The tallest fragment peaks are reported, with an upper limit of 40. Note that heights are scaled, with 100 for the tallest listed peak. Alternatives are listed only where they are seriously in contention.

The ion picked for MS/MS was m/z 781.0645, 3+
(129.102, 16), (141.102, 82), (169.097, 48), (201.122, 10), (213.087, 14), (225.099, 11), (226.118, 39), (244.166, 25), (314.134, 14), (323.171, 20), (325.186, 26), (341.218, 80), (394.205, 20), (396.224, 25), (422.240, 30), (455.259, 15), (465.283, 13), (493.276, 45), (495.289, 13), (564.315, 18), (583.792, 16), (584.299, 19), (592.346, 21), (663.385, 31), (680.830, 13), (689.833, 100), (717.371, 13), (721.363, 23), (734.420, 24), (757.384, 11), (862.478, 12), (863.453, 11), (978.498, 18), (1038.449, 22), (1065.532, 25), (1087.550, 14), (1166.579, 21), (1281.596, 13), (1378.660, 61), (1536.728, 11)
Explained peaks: 244.166: y2+ +PK, 341.218: y3+ +P, 455.259: y4+ +N, 584.299: y5+ +E, 721.363: y6+ +H, 978.498: y9+ +GSI, 1065.532: y10+ +S, 1166.579: y11+ +T, 583.792: y11++, 1281.596: y12+ +N(+0.98), 1378.660: y13+ +P, 689.833: y13++, 1536.728: y15+ +GT, 757.384: y23+++, 169.097: b2+ +AP, 394.205: b4+ +PQ, 493.276: b5+ +V, 564.315: b6+ +A, 663.385: b7+ +V, 734.420: b8+ +A, 862.478: b10+ +AG, 129.102: y1-H2O+, 680.830: y13-H2O++, 141.102: a2+, 465.283: a5+, 201.122: int(SI), 213.087: int(PN(+0.98)), 226.118: int(PQ), 314.134: int(TPN(+0.98)), 323.171: int(PPQ), 325.186: int(PQV), 396.224: int(PQVA), 422.240: int(PPQV), 495.289: int(PQVAV), 592.346: int(PPQVAV)
Peptide: APPQVAVAAGTPN(+0.98)TSGSIHENPPK (confident)
Elemental formula: C101H161N29O35
Calculated mass: 2340.1710 Da
Mass error: +0.3 ppm
Intensity explained: 93%
From protein: IQ domain-containing protein N (IQCN, Q9H0B3)
Organism: Homo sapiens
Order not fixed by the main ion series: P3-Q4, G16-I18, P23-K24

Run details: The sample was taken from Homo sapiens. Sample details: material: ejaculated spermatozoa. Proteins were subjected to digestion with trypsin. Fragmentation by HCD.